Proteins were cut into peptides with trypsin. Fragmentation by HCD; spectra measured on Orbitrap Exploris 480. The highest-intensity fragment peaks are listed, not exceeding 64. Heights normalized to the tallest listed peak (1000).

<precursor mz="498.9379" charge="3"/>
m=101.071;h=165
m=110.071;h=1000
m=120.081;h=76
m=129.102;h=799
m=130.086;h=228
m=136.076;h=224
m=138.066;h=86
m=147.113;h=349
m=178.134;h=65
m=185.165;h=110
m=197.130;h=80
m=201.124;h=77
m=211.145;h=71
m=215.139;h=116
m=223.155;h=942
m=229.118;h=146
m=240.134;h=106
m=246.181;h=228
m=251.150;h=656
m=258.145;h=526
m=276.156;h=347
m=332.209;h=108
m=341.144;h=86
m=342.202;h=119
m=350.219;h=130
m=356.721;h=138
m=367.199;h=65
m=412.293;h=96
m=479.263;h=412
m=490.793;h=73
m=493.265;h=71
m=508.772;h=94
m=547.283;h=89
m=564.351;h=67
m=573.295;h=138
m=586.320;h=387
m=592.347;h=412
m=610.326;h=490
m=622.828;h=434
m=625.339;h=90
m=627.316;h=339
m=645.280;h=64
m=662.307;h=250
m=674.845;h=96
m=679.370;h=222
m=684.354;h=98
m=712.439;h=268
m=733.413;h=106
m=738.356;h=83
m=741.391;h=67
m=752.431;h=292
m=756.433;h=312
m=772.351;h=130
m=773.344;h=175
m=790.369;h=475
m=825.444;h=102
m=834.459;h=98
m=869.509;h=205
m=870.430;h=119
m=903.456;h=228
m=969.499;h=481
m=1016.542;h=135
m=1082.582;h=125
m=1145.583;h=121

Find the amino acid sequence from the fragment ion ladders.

A precursor at m/z 498.9379 with charge 3+ means a neutral mass of 1493.792 Da.

y ladder from the C-terminus, baseline water + proton = 19.018:
y1 147.113: +128.095 = K
y2 276.156: +129.043 = E
y4 547.283: +271.127 = maybe D + R; order not shown
y5 662.307: +115.024 = D
y6 790.369: +128.062 = Q
y7 903.456: +113.087 = L/I
y8 1016.542: +113.086 = L/I
y9 1145.583: +129.041 = E
From the last y ion up to MH+: 349.22 = a gap, left open

The b-ion series, read from the N-terminus, with a start of 1.007 (one proton):
b2 251.150: +250.143 = maybe H + L/I; order not shown
b3 350.219: +99.069 = V
b4 479.263: +129.044 = E
b5 592.347: +113.084 = L/I

Together the steps give [250.143]VELLQD[271.127]EK, with each open stretch written as its mass. L is written for L/I.

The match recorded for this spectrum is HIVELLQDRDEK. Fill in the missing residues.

250.143 = HI (calculated 250.143)
271.127 = RD (calculated 271.128)
Peptide mass: 1493.784 Da (calculated).

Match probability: 0.99
Assigned peaks: y1 147.113; y2 276.156; y4 547.283; y5 662.307; y6 790.369; y7 903.456; y8 1016.542; y8^2 508.772; y9 1145.583; y9^2 573.295; y10^2 622.828; y11^2 679.370; b2 251.150; b3 350.219; b4 479.263; b4^2 240.134; b5 592.347; b10^2 610.326; b11^2 674.845; y1-H2O 129.102; y1-NH3 130.086; y2-H2O 258.145; y5-NH3 645.280; y6-NH3 773.344; b3-H2O 332.209; a2 223.155; a5 564.351; precursor-NH3^3 493.265; internal-VE-CO 201.124; internal-VE 229.118; internal-IVE 342.202; Q immonium 101.071; H immonium 110.071